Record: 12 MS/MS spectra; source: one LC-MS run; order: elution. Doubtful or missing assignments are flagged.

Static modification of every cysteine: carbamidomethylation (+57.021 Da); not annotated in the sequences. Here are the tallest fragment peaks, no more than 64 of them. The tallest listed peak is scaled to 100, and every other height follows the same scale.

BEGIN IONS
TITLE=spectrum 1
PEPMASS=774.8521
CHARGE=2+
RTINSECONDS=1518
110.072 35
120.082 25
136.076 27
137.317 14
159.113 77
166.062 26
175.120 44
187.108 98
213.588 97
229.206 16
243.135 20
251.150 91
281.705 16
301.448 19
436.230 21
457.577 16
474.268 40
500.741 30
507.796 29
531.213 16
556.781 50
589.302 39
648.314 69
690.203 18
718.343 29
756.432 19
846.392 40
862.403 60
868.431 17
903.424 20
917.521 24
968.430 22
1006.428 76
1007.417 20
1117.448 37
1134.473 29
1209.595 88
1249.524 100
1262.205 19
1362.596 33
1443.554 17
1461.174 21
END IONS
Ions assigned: 175.120 y1; 474.268 y4; 589.302 y5; 718.343 y6; 846.392 y7; 1006.428 y8; 1134.473 y9; 1249.524 y10; 1362.596 y11; 187.108 b2; 1117.448 y9-17; 159.113 a2
Best candidate: SVIDQCQEDGIER
Estimated confidence: very high, 99%

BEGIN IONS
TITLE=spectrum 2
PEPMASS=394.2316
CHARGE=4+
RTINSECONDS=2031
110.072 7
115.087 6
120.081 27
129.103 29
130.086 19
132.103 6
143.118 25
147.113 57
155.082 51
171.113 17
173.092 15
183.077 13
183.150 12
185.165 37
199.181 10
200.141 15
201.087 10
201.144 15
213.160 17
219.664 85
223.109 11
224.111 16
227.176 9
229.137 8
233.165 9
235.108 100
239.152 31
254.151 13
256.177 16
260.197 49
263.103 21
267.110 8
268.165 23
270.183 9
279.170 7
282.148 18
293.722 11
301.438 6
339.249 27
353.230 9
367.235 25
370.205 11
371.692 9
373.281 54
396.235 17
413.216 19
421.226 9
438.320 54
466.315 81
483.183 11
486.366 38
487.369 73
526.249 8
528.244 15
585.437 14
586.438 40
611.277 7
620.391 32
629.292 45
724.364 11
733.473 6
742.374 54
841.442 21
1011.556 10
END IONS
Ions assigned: 147.113 y1; 413.216 y3; 528.244 y4; 629.292 y5; 742.374 y6; 371.692 y6^2; 841.442 y7; 421.226 y7^2; 1011.556 y9; 370.205 y10^3; 256.177 b2; 353.230 b3; 466.315 b4; 620.391 b6; 733.473 b7; 129.103 y1-18; 130.086 y1-17; 611.277 y5-18; 724.364 y6-18; 239.152 b2-17; 438.320 a4; 268.165 internal IPG; 270.183 internal GLV; 367.235 internal PGLV; 483.183 internal TDHE; 110.072 H immonium
Best candidate: VRPIPGLVLTDHEK
Estimated confidence: very high, 99%

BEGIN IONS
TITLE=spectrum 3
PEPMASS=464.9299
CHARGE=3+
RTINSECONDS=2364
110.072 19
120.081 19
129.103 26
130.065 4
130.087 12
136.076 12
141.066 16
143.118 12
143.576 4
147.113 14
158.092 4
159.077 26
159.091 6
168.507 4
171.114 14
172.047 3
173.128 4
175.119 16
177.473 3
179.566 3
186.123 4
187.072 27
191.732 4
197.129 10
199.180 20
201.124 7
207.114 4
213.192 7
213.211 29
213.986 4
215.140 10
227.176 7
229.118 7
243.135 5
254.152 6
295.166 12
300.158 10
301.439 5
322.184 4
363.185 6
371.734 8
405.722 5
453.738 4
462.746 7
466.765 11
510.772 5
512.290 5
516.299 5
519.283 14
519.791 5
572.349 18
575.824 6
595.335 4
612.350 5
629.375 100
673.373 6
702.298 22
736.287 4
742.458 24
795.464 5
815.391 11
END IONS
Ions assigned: 175.119 y1; 322.184 y2; 673.373 y5; 405.722 y6^2; 462.746 y7^2; 519.283 y8^2; 575.824 y9^2; 243.135 b2; 158.092 y1-17; 453.738 y7-18^2; 510.772 y8-17^2; 215.140 a2; 110.072 H immonium; 120.081 F immonium
Best candidate: ELILNHTHIFR
Estimated confidence: very high, 99%

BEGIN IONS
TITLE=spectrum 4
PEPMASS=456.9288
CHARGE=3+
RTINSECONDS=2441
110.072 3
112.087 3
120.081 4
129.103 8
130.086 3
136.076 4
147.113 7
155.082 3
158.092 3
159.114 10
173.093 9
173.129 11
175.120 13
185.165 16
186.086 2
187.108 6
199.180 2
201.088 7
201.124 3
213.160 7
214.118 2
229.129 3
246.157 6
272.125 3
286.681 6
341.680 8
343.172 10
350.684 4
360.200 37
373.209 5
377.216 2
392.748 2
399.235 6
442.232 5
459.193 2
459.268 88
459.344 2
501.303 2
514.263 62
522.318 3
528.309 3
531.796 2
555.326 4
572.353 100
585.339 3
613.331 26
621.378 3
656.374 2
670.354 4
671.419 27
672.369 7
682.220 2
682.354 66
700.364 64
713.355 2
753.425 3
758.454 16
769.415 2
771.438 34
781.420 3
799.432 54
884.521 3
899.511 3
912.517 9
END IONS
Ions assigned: 147.113 y1; 373.209 y3; 187.108 y3^2; 501.303 y4; 671.419 y6; 392.748 y7^2; 899.511 y8; 528.309 y10^2; 201.088 b2; 129.103 y1-18; 130.086 y1-17; 173.093 a2
Best candidate: AELGVDLGIKPEK
Estimated confidence: high, 90%
Looks chimeric with: RIEDVSVLVNAR, charge 3, m/z 457.60; its peaks: 175.120 y1; 246.157 y2; 360.200 y3; 399.235 b3; 459.268 y4; 514.263 b4; 572.353 y5; 613.331 b5; 700.364 b6; 758.454 y7; 799.432 b7; 912.517 b8

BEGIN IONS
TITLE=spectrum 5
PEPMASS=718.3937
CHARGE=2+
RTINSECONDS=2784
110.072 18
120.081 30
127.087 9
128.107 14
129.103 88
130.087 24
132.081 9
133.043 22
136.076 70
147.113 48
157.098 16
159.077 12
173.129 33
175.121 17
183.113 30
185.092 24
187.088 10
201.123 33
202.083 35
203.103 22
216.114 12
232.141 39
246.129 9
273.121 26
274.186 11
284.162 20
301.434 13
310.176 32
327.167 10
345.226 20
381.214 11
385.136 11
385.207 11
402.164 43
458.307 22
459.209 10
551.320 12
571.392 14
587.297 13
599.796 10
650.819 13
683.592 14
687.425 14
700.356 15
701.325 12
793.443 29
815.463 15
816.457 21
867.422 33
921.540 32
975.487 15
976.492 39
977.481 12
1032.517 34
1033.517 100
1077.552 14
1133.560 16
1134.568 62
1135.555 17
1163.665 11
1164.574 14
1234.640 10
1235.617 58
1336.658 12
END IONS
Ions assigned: 147.113 y1; 310.176 y2; 381.214 y3; 551.320 y5; 793.443 y7; 921.540 y8; 1163.665 y10; 202.083 b2; 273.121 b3; 402.164 b4; 129.103 y1-18; 130.087 y1-17; 385.136 b4-17; 136.076 Y immonium
Best candidate: SNAEIKEIVAAYK
Estimated confidence: very high, 99%

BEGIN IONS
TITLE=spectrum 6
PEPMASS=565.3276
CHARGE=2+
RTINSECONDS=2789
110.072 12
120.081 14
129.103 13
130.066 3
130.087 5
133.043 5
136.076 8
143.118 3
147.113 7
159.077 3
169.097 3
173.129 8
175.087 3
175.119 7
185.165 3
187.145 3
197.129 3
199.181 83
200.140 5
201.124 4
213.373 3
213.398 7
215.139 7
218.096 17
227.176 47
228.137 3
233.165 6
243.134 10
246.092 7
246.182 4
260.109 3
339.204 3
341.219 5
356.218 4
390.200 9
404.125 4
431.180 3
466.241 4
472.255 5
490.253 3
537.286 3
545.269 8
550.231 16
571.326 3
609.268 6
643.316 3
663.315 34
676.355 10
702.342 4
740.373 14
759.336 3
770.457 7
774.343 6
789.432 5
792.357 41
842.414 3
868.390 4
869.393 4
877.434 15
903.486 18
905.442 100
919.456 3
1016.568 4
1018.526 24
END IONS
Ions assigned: 147.113 y1; 246.182 y2; 490.253 y4; 676.355 y6; 789.432 y7; 903.486 y8; 1016.568 y9; 227.176 b2; 341.219 b3; 129.103 y1-18; 130.087 y1-17; 199.181 a2; 431.180 internal SVED
Best candidate: IINISVEDVK
Estimated confidence: very high, 99%
Looks chimeric with: ILLELCGGEK, charge 2, m/z 566.31; its peaks: 390.200 y4; 550.231 y5; 663.315 y6; 792.357 y7; 905.442 y8; 1018.526 y9

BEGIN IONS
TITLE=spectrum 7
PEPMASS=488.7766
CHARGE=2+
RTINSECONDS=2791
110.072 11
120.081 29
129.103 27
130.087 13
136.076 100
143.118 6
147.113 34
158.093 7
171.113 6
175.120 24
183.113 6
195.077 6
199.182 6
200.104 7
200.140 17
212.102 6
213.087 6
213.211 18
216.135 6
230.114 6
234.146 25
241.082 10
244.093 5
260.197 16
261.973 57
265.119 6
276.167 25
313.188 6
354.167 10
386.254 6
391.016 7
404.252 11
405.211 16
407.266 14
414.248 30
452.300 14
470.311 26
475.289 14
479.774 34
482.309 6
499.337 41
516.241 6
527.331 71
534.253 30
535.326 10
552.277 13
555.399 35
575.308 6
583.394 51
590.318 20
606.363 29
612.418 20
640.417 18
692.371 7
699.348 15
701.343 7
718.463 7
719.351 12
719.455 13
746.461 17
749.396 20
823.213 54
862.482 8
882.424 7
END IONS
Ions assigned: 147.113 y1; 260.197 y2; 407.266 y3; 535.326 y4; 606.363 y5; 719.455 y6; 129.103 y1-18; 130.087 y1-17; 241.082 b2-17; 354.167 b3-17; 552.277 b5-18; 699.348 b6-18; 230.114 a2; 479.774 prec-18^2; 313.188 internal LAQ; 120.081 F immonium
Best candidate: QELAQFLK
Estimated confidence: very high, 99%
Looks chimeric with: RLISLYEDAGISK, charge 3, m/z 488.94; its peaks: 234.146 y2; 404.252 y4; 470.311 b4; 475.289 y5; 583.394 b5; 590.318 y6; 746.461 b6; 882.424 y8

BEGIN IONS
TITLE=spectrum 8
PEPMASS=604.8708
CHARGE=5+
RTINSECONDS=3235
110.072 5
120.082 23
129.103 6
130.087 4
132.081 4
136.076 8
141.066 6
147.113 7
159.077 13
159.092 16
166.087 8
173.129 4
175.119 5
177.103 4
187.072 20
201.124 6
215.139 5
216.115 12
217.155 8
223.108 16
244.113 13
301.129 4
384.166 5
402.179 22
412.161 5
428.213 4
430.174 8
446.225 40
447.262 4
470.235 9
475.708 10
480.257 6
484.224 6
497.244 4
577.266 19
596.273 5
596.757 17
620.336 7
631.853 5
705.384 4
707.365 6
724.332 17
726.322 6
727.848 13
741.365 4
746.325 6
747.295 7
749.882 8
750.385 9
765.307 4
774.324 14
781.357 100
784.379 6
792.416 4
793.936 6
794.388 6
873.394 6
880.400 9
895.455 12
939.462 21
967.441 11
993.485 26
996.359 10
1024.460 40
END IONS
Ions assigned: 175.119 y1; 895.455 y8; 727.848 y12^2; 784.379 y13^2; 996.359 b8; 110.072 H immonium; 120.082 F immonium; 136.076 Y immonium
Best candidate: FHTDYGCDIEAGSLCVYHPGAVHCVR
Estimated confidence: low, 60%

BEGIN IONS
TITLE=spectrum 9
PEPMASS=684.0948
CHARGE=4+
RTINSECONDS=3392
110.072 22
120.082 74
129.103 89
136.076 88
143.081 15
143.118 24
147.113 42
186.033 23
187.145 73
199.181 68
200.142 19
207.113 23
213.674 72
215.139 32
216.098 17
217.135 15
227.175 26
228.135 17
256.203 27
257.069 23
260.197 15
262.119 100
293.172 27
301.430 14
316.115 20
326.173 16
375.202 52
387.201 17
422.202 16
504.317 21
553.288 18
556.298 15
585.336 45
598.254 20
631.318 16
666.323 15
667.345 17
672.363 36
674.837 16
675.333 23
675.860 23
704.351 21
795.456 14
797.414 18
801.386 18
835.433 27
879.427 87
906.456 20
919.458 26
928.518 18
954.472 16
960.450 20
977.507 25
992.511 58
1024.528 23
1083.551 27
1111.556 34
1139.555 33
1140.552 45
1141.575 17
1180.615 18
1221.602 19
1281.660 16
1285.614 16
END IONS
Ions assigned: 147.113 y1; 585.336 y6; 293.172 y6^2; 672.363 y7; 835.433 y8; 906.456 y9; 977.507 y10; 1221.602 y12; 675.333 y13^2; 960.450 b8; 1285.614 b11; 129.103 y1-18; 207.113 a2; 326.173 internal PEV; 387.201 internal PFAA; 120.082 F immonium; 136.076 Y immonium
Best candidate: AYKPEQQDPEVVQPFAAYSPAGNVK
Estimated confidence: high, 90%

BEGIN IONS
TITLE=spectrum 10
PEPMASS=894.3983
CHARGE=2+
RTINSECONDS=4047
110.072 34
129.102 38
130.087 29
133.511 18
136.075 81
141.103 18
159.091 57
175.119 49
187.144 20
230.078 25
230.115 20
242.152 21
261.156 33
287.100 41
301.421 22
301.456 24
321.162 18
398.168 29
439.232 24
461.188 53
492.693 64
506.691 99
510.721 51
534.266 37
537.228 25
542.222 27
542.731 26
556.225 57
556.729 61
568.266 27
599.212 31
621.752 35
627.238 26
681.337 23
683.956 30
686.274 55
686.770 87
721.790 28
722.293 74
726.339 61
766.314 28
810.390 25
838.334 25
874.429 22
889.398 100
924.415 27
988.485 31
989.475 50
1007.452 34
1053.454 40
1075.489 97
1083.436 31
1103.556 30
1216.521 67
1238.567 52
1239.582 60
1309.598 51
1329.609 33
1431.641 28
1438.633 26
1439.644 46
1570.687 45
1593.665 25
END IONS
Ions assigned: 261.156 y2; 534.266 y4; 681.337 y5; 810.390 y6; 924.415 y7; 1053.454 y8; 1216.521 y9; 1329.609 y10; 230.078 b2; 287.100 b3; 129.102 y1-18; 130.087 y1-17; 230.115 internal GAT; 136.075 Y immonium; 159.091 W immonium
Best candidate: DNGATLYENEFSWNK
Estimated confidence: very high, 99%

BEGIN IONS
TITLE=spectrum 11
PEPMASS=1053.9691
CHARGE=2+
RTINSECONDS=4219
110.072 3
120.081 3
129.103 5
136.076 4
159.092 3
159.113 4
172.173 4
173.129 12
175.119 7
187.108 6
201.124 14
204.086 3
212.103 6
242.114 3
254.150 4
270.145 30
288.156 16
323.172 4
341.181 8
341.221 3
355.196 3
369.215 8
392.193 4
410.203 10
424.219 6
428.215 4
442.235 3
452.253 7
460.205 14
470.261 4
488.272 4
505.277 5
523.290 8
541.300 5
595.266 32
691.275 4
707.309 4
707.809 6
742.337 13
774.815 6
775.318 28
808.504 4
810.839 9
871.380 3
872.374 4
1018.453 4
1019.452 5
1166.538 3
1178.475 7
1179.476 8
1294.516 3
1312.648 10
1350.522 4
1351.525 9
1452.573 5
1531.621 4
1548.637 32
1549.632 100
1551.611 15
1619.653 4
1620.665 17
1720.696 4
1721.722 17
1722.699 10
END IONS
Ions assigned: 175.119 y1; 595.266 y4; 742.337 y5; 871.380 y6; 1018.453 y7; 1178.475 y8; 1350.522 y10; 1548.637 y12; 774.815 y12^2; 1619.653 y13; 1720.696 y14; 201.124 b2; 288.156 b3; 488.272 b5; 1531.621 y12-17; 270.145 b3-18; 369.215 b4-18; 470.261 b5-18; 541.300 b6-18; 173.129 a2; 120.081 F immonium; 136.076 Y immonium; 1019.452 y7 iso1; 1179.476 y8 iso1
Best candidate: SISVTAPTGDCFEFPCYR
Estimated confidence: very high, 99%

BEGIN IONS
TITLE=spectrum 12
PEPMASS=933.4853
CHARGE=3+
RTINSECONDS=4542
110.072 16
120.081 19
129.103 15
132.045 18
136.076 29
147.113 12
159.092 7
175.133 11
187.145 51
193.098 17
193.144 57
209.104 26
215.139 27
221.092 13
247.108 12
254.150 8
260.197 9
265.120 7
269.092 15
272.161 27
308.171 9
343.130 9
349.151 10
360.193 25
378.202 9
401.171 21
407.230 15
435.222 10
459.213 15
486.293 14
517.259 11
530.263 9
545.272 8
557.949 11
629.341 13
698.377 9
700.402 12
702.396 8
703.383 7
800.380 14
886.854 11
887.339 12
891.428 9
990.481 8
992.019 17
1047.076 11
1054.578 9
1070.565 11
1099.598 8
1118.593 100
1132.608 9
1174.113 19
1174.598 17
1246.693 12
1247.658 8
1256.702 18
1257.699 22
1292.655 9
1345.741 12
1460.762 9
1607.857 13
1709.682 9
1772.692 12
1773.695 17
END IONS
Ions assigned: 147.113 y1; 260.197 y2; 486.293 y4; 1099.598 y9; 1246.693 y10; 1345.741 y11; 1460.762 y12; 1607.857 y13; 992.019 y16^2; 1118.593 y19^2; 1292.655 y22^2; 215.139 b2; 272.161 b3; 435.222 b4; 129.103 y1-18; 1174.113 y20-17^2; 254.150 b3-18; 545.272 b5-18; 1174.598 b11-17; 187.145 a2; 407.230 a4; 193.098 internal GY-28; 221.092 internal GY; 349.151 internal GYQ; 530.263 internal PGVFE; 120.081 F immonium; 136.076 Y immonium
Best candidate: TLGYQPGVFEVFDVFSEQRLPELK
Estimated confidence: very high, 99%

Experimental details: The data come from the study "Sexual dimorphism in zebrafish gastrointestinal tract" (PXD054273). This one is from Danio rerio. Experimental condition: material: gastrointestinal tract. The protease here was trypsin. How were the spectra acquired? On Q Exactive HF, using HCD.